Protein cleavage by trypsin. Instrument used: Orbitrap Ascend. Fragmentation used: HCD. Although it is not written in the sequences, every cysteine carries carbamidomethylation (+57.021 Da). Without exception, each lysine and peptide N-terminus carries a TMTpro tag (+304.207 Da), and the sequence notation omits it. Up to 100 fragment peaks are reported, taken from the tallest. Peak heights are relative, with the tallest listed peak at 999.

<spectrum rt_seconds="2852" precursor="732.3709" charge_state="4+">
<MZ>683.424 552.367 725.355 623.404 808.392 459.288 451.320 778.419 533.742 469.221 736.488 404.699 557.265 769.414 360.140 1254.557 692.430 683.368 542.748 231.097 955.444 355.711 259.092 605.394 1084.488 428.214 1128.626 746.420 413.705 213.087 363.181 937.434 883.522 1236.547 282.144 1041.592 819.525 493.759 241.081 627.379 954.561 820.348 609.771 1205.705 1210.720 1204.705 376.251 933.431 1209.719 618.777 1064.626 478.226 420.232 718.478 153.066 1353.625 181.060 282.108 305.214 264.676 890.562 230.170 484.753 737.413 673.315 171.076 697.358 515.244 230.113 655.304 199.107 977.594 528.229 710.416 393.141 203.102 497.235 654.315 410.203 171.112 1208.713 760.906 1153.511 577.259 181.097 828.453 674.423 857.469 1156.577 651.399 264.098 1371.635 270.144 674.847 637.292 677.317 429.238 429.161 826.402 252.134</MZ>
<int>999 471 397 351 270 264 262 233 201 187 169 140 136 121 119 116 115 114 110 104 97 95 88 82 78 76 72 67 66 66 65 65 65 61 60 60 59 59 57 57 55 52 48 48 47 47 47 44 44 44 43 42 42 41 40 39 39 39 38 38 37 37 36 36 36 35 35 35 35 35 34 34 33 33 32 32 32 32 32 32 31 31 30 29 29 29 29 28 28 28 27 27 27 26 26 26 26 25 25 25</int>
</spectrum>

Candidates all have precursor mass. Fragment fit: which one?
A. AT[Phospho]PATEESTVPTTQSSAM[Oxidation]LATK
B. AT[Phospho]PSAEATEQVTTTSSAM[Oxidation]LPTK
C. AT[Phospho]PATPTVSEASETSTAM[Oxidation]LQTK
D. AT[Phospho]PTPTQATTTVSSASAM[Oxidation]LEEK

A

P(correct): 99%
Assignments: 451.320 is y1; 552.367 is y2; 623.404 is y3; 736.488 is y4; 883.522 is y5; 954.561 is y6; 1041.592 is y7; 1128.626 is y8; 778.419 is y12++; 376.251 is b1; 557.265 is b2; 654.315 is b3; 725.355 is b4; 826.402 is b5; 955.444 is b6; 1084.488 is b7; 1371.635 is b10; 605.394 is y3-H2O; 718.478 is y4-H2O; 819.525 is y5-CH4SO; 890.562 is y6-CH4SO; 977.594 is y7-CH4SO; 1064.626 is y8-CH4SO; 746.420 is y12-CH4SO++; 769.414 is y12-H2O++; 459.288 is b2-H3PO4; 627.379 is b4-H3PO4; 808.392 is b5-H2O; 857.469 is b6-H3PO4; 937.434 is b6-H2O; 1153.511 is b8-H2O; 1254.557 is b9-H2O; 1353.625 is b10-H2O; 697.358 is a4; 171.112 is internal PT-CO; 181.097 is internal PT-H2O; 199.107 is internal PT; 203.102 is internal TT; 213.087 is internal TE-H2O; 230.113 is internal TQ; 231.097 is internal TE; 241.081 is internal EE-H2O; 252.134 is internal PAT-H2O; 259.092 is internal EE; 270.144 is internal PAT; 360.140 is internal TEE; 393.141 is internal SSAM[Oxidation]; 428.214 is internal PTTQ; 515.244 is internal PTTQS; 528.229 is internal PATEE; 305.214 is whole tag